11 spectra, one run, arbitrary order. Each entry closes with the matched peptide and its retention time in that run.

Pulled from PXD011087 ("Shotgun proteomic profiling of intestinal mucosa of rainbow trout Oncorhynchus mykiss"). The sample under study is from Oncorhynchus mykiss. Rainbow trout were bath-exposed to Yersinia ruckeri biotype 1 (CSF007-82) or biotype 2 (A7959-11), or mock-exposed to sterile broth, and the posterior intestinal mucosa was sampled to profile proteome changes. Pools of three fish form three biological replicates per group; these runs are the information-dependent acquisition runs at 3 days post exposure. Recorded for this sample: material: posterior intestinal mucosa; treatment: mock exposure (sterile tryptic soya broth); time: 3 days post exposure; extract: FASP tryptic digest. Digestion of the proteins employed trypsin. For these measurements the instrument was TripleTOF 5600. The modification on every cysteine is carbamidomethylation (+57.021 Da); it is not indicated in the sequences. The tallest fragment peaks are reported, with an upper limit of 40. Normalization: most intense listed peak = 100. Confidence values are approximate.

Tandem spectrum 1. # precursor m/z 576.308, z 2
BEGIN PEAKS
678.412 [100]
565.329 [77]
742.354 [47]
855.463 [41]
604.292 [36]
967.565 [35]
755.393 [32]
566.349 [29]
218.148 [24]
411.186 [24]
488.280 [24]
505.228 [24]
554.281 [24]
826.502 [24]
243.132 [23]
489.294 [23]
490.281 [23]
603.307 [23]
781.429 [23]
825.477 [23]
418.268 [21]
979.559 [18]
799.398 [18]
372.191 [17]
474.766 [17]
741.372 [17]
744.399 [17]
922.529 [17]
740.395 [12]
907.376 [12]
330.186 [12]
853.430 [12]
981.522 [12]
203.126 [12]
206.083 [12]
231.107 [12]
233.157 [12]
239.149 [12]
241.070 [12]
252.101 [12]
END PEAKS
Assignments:
218.15: y2+
418.27: y4+
490.28: y9++
565.33: y5+
678.41: y6+
825.48: y7+
922.53: y8+
979.56: y9+
Top candidate: GDGPFIFSLAK 99%
Eluted at 70.2 min

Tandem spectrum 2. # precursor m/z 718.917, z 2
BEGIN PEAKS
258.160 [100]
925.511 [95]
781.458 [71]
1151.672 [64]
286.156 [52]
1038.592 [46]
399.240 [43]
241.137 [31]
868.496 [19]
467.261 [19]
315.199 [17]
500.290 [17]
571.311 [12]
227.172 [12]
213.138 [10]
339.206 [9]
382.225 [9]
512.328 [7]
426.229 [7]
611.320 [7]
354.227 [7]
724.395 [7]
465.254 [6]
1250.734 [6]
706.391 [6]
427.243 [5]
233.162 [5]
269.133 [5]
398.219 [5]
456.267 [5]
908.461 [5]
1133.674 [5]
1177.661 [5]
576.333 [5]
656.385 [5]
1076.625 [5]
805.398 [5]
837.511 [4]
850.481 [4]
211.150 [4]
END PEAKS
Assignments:
258.16: a2+
286.16: b2+
315.20: y3+
339.21: int PLAG
399.24: b3+
426.23: y4-NH3+
467.26: int PLAGQ
500.29: y5+
512.33: b4+
571.31: y6+
576.33: y12++
656.39: b6+
781.46: y8+
850.48: y9-H2O+
868.50: y9+
925.51: y10+
1038.59: y11+
1133.67: y12-H2O+
1151.67: y12+
1250.73: y13+
Top candidate: WVLIGSPLAGQPAK 99%
Eluted at 67.3 min

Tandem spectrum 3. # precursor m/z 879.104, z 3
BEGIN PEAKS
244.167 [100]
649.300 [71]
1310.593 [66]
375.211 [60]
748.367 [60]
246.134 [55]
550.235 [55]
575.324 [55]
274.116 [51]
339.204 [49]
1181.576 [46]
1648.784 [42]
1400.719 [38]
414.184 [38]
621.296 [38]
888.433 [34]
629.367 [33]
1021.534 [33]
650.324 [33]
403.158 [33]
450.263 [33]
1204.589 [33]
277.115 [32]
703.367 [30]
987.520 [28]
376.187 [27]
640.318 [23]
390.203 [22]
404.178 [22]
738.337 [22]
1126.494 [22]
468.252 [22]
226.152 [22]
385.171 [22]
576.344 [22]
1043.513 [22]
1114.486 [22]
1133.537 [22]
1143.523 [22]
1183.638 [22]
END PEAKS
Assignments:
244.17: y2+
277.12: int EF
339.20: int PLQ
375.21: y3+
376.19: int EFV
390.20: int IEF
403.16: b3+
550.24: b4+
575.32: y5+
649.30: b5+
748.37: b6+
1021.53: y9+
1181.58: y10+
1310.59: y11+
1648.78: y14+
Top candidate: CIEFVVPAAPLQECGFEISIMPK 99%
Eluted at 75.1 min

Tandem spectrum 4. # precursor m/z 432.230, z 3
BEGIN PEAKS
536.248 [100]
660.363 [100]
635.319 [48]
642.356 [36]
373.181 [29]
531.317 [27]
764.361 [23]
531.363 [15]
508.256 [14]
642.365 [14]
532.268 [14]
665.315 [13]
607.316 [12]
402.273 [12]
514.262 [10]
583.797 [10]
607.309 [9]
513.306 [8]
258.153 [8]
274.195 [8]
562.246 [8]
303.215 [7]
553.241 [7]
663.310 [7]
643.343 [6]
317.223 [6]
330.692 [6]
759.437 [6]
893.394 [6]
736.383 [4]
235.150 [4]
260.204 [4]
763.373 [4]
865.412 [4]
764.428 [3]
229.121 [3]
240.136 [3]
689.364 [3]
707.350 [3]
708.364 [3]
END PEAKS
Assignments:
229.12: int VE
258.15: b2+
303.22: y2+
330.69: y5++
373.18: b3+
508.26: a4+
513.31: y4-H2O+
514.26: int EEVR
531.32: y4+
536.25: b4+
635.32: b5+
642.36: y5-H2O+
643.34: y5-NH3+
660.36: y5+
759.44: y6+
764.36: b6+
865.41: a7+
893.39: b7+
Top candidate: TRDYVEEVRK 99%
Eluted at 23.5 min

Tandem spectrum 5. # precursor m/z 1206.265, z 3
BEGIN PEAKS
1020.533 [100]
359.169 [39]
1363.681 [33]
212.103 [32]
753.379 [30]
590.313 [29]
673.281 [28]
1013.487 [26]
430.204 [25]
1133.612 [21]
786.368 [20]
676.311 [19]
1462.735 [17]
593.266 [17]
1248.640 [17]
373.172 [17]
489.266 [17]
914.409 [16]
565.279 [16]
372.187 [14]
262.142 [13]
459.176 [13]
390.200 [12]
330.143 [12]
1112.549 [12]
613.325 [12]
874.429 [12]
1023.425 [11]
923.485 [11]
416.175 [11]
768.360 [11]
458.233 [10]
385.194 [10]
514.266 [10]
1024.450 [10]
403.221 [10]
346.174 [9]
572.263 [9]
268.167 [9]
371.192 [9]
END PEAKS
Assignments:
212.10: int PN
262.14: y2+
268.17: int LPG
330.14: int NSQ
359.17: int PNF
371.19: int QEL
372.19: y3-H2O+
373.17: y3-NH3+
390.20: y3+
416.18: b4+
489.27: y4+
590.31: y5+
673.28: b6+
753.38: y6+
768.36: b7-H2O+
786.37: b7+
914.41: b8+
923.49: y8+
1013.49: b9+
1020.53: y9+
1112.55: b10+
1133.61: y10+
1248.64: y11+
1363.68: y12+
1462.74: y13+
Top candidate: DVNSQELQVVSYVPNFAYTVDDLPGLYTVQDK 99%
Eluted at 75.4 min

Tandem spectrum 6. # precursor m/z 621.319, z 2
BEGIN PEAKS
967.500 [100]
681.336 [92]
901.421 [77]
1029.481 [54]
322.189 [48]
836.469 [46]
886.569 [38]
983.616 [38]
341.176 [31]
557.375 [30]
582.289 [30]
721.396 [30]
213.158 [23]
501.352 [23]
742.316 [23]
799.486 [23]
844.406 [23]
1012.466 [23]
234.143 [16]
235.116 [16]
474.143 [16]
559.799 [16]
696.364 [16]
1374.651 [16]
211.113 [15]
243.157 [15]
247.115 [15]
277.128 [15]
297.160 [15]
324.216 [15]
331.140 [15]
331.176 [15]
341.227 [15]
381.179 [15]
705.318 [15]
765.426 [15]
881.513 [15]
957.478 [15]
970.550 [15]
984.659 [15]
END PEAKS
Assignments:
213.16: b2+
322.19: y2+
341.18: y5++
681.34: y5+
844.41: y6+
901.42: y7+
1012.47: y8-NH3+
1029.48: y8+
Top candidate: VIQGYPFDFR 99%
Eluted at 63.5 min

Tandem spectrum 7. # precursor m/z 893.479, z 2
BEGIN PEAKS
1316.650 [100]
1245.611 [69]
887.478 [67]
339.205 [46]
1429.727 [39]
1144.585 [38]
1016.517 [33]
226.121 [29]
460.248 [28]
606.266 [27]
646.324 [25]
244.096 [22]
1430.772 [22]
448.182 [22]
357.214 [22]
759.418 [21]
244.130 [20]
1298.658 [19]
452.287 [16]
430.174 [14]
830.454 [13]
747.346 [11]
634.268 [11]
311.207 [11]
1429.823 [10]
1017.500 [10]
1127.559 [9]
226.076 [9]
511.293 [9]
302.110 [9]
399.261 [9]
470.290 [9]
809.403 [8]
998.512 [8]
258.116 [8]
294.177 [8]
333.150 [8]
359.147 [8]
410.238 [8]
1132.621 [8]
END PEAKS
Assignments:
226.12: b3-H2O+
244.13: b3+
339.21: b4-H2O+
357.21: b4+
399.26: int ATII
452.29: b5-H2O+
460.25: y4+
470.29: b5+
646.32: y5+
759.42: y6+
830.45: y7+
887.48: y8+
998.51: y9-H2O+
1016.52: y9+
1127.56: y10-NH3+
1144.59: y10+
1245.61: y11+
1298.66: y12-H2O+
1316.65: y12+
1429.73: y13+
Top candidate: AATIIATQEGALWGLDR 99%
Eluted at 71.1 min

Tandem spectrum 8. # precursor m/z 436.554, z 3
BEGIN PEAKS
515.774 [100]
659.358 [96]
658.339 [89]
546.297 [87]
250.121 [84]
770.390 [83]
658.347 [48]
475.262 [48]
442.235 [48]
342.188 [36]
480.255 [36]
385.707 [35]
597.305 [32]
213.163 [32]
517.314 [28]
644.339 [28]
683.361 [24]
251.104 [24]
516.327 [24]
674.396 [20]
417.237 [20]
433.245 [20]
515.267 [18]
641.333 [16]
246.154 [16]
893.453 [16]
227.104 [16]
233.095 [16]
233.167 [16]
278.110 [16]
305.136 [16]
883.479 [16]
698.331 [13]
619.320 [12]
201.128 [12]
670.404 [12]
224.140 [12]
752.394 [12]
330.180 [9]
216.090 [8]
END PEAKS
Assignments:
246.15: y2+
250.12: a2+
278.11: b2+
330.18: y3-NH3+
342.19: y6++
442.24: y8++
475.26: y4+
515.77: y9++
546.30: y5+
597.31: y10++
683.36: y6+
752.39: y7-H2O+
770.39: y7+
883.48: y8+
Top candidate: NYFLSHAQTAR 99%
Eluted at 36.0 min

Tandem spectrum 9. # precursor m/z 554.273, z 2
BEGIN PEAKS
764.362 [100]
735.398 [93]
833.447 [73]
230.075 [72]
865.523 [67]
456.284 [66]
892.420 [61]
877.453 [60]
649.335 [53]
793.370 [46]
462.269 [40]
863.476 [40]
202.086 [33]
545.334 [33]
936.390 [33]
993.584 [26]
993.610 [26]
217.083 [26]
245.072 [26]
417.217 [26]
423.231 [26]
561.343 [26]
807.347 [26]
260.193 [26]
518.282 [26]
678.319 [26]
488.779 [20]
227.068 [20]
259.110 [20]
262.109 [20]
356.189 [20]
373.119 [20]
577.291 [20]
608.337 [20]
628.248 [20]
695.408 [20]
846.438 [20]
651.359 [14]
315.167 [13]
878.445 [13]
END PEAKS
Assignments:
217.08: a2+
227.07: b2-H2O+
245.07: b2+
260.19: y2+
423.23: y8-H2O++
462.27: y4+
561.34: y5+
628.25: b6-H2O+
735.40: y7+
846.44: y8-NH3+
863.48: y8+
Top candidate: DEQSSVAMLK 99%
Eluted at 36.8 min

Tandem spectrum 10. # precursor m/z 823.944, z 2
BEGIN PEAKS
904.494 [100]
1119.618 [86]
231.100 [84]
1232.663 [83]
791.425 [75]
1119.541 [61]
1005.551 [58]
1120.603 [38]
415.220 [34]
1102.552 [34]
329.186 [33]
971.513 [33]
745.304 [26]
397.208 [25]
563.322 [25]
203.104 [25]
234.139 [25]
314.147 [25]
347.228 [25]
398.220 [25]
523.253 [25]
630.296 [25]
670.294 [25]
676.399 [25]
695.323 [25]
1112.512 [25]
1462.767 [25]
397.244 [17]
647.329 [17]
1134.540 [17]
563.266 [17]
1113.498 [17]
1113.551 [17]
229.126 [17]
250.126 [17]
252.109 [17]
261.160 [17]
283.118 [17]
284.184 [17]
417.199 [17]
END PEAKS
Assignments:
347.23: y3+
397.21: b4-H2O+
415.22: b4+
417.20: int SELS
676.40: y6+
791.43: y7+
904.49: y8+
971.51: b9+
1005.55: y9+
1102.55: y10-NH3+
1232.66: y11+
1462.77: y13+
Top candidate: LATELNTLDLSELSK 99%
Eluted at 66.4 min

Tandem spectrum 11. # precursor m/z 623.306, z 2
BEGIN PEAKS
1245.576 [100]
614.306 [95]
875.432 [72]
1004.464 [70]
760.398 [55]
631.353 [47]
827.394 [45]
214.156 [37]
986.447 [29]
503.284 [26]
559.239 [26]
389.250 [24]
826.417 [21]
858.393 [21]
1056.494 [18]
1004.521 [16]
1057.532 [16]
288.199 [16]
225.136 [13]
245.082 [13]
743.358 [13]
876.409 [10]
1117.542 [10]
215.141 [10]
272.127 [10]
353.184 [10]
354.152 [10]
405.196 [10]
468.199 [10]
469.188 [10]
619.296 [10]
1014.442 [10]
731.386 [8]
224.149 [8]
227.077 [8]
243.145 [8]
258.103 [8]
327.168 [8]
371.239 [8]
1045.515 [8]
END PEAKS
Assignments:
214.16: a2+
215.14: int TL
288.20: y2+
353.18: b3-H2O+
371.24: y3-H2O+
389.25: y3+
469.19: b4-NH3+
503.28: y4+
614.31: prec-H2O++
631.35: y5+
743.36: y6-NH3+
760.40: y6+
858.39: y7-NH3+
875.43: y7+
986.45: y8-H2O+
1004.46: y8+
1117.54: y9+
Top candidate: QLEDEQNTLR 99%
Eluted at 28.8 min